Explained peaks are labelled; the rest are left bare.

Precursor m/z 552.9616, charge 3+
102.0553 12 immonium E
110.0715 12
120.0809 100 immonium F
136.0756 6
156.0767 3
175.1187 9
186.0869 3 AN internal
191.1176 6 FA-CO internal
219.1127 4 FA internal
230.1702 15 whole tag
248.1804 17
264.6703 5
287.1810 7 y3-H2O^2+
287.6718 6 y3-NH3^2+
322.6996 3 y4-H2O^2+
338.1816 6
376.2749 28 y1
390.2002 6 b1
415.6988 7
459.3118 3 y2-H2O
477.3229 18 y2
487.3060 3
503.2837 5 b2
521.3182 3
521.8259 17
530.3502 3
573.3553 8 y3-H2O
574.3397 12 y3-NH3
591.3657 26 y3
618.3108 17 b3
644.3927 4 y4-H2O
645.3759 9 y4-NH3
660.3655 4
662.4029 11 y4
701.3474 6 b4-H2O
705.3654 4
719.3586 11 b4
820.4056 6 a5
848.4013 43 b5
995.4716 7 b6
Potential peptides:
* [TMT6plex]-C[Carbamidomethyl]LDTEFANTK[TMT6plex] - near certain, 99%
Mods: a TMT 6/10/11-plex tag on the N-terminus, carbamidomethylation on C1 and a TMT 6/10/11-plex tag on K10
Formula: C66[13C]8H119N15[15N]2O23S
Calculated monoisotopic mass: 1655.8595 Da

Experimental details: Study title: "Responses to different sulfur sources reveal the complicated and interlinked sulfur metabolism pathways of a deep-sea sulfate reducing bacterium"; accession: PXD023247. Species of origin: Oceanidesulfovibrio marinus. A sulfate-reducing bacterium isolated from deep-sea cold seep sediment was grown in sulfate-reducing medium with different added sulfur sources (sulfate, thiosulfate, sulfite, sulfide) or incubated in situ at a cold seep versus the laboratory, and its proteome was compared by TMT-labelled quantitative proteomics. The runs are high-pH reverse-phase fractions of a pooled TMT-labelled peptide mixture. Conditions of this sample: run type: fraction series; strain: CS1; material: cells. Proteolysis: trypsin. The instrument was Q Exactive Plus, and the fragmentation method was HCD.